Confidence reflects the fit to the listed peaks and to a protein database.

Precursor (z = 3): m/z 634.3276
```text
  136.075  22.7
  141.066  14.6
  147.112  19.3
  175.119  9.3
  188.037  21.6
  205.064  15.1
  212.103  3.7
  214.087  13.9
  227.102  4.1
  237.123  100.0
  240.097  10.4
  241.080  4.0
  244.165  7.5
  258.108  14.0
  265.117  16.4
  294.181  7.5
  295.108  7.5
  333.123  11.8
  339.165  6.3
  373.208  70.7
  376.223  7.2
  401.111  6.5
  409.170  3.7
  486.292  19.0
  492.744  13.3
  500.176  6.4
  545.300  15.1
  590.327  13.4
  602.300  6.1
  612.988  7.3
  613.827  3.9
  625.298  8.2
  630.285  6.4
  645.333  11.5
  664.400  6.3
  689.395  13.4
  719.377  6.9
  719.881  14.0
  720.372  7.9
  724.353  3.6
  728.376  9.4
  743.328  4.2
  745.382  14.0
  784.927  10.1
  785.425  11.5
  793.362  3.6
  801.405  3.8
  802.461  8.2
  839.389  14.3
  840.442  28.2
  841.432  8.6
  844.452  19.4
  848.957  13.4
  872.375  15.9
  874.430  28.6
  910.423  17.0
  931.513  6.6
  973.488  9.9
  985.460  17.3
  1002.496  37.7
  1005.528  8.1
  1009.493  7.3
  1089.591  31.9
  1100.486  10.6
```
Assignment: GM[Oxidation]QLQTHPNVDKELFK, probability 0.99
PTMs: oxidation on M2 | Molecular formula: C83H133N23O26S | Monoisotopic mass: 1899.9513 Da | Error: +5.1 ppm | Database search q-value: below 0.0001 | From protein: Coatomer subunit delta (A0A7M7G9J5) | Residues: 329-344 | Precursor neutral mass: 1899.961 Da | Residues whose order the peaks leave open: G1-M2, Q5-T6, P8-D11, K12-L14
Peak identities:
```text
  136.075  22.7 [unknown]
  141.066  14.6 [b2-CH4SO]
  147.112  19.3 [y1]
  175.119  9.3 [unknown]
  188.037  21.6 [unknown]
  205.064  15.1 [b2]
  212.103  3.7 [unknown]
  214.087  13.9 [unknown]
  227.102  4.1 [unknown]
  237.123  100.0 [unknown]
  240.097  10.4 [unknown]
  241.080  4.0 [unknown]
  244.165  7.5 [unknown]
  258.108  14.0 [unknown]
  265.117  16.4 [unknown]
  294.181  7.5 [y2]
  295.108  7.5 [unknown]
  333.123  11.8 [b3]
  339.165  6.3 [unknown]
  373.208  70.7 [unknown]
  376.223  7.2 [unknown]
  401.111  6.5 [unknown]
  409.170  3.7 [unknown]
  486.292  19.0 [unknown]
  492.744  13.3 [unknown]
  500.176  6.4 [unknown]
  545.300  15.1 [y9^2+]
  590.327  13.4 [unknown]
  602.300  6.1 [unknown]
  612.988  7.3 [parent-CH4SO^3+]
  613.827  3.9 [y10^2+]
  625.298  8.2 [unknown]
  630.285  6.4 [unknown]
  645.333  11.5 [unknown]
  664.400  6.3 [y5]
  689.395  13.4 [unknown]
  719.377  6.9 [y12-H2O^2+]
  719.881  14.0 [unknown]
  720.372  7.9 [unknown]
  724.353  3.6 [unknown]
  728.376  9.4 [y12^2+]
  743.328  4.2 [unknown]
  745.382  14.0 [unknown]
  784.927  10.1 [y13^2+]
  785.425  11.5 [y13^2+ M+1]
  793.362  3.6 [unknown]
  801.405  3.8 [unknown]
  802.461  8.2 [unknown]
  839.389  14.3 [unknown]
  840.442  28.2 [y14-NH3^2+]
  841.432  8.6 [unknown]
  844.452  19.4 [unknown]
  848.957  13.4 [y14^2+]
  872.375  15.9 [unknown]
  874.430  28.6 [unknown]
  910.423  17.0 [unknown]
  931.513  6.6 [unknown]
  973.488  9.9 [unknown]
  985.460  17.3 [unknown]
  1002.496  37.7 [unknown]
  1005.528  8.1 [unknown]
  1009.493  7.3 [unknown]
  1089.591  31.9 [y9]
  1100.486  10.6 [unknown]
```

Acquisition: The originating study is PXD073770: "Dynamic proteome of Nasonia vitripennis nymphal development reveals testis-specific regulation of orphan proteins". Sampled organism(s): Nasonia vitripennis. Proteolytic enzyme: trypsin. Instrument = Q Exactive HF.